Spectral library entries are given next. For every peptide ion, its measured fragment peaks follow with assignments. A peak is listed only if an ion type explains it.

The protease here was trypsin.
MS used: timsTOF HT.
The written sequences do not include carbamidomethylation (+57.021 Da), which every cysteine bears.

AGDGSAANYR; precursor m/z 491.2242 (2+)
738.3522 = 100 "y(7)"
523.2648 = 96 "y(4)"
681.3278 = 90 "y(6)"
594.2994 = 59 "y(5)"
853.3789 = 58 "y(8)"
835.3708 = 30 "y(8)-H2O"
911.4063 = 13 "y(9) isotope"
446.6984 = 13 "y(9)-H2O++"
910.3990 = 13 "y(9)"
720.3431 = 11 "y(7)-H2O"
892.3978 = 10 "y(9)-H2O"
ID confidence: very strong, 99%